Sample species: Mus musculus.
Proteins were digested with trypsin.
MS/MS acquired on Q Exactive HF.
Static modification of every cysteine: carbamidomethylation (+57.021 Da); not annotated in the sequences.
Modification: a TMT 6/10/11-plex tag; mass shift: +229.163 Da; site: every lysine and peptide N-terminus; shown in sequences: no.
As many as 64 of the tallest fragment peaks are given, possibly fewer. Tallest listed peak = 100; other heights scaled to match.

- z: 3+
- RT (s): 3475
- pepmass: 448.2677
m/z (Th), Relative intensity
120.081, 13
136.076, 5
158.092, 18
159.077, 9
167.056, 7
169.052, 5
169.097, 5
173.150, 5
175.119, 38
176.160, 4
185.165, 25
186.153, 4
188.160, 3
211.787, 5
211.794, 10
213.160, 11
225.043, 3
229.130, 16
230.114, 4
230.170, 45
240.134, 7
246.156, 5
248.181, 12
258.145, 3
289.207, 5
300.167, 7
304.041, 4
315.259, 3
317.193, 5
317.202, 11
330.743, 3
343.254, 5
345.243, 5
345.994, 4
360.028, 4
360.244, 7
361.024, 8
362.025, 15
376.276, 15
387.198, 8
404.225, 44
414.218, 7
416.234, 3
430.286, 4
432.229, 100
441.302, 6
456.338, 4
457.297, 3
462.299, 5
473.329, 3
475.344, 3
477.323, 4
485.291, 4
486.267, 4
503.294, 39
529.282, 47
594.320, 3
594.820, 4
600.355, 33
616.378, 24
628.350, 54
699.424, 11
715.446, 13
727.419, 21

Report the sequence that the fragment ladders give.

Charge 3+ and m/z 448.2677 put the neutral mass of the precursor at 1341.781 Da.

y series from the C-terminal end, starting value H2O + H+ (19.018):
y1 175.119: +156.101 = R
y2 246.156: +71.037 = A
y3 317.193: +71.037 = A
y4 404.225: +87.032 = S
y5 503.294: +99.069 = V
y6 616.378: +113.084 = L/I
y7 715.446: +99.068 = V
Between the last y ion and the whole peptide (MH+): 627.34 = a gap of unknown composition

b ladder, read from the N-terminal end, beginning with a proton (1.007):
b1 317.202: +316.195 = S with the terminal +229.16
b2 432.229: +115.027 = D
b3 529.282: +97.053 = P
b4 628.350: +99.068 = V
b5 727.419: +99.069 = V

The match is SDPVVIVSAAR (calculated mass 1341.782 Da). The steps do not tell L from I, so the letters chosen there are not shown by the ladders.

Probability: 0.99
Ion assignments: 158.092 -> y1-NH3 | 159.077 -> internal SA | 175.119 -> y1 | 185.165 -> internal VI-CO | 213.160 -> internal VI | 229.130 -> y2-NH3 | 230.114 -> internal SAA | 230.170 -> cleaved tag | 240.134 -> internal VSA-H2O | 246.156 -> y2 | 258.145 -> internal VSA | 289.207 -> a1 | 300.167 -> y3-NH3 | 317.193 -> y3 | 317.202 -> b1 | 387.198 -> y4-NH3 | 404.225 -> y4 | 414.218 -> b2-H2O | 432.229 -> b2 | 486.267 -> y5-NH3 | 503.294 -> y5 | 529.282 -> b3 | 600.355 -> a4 | 616.378 -> y6 | 628.350 -> b4 | 699.424 -> a5 | 715.446 -> y7 | 727.419 -> b5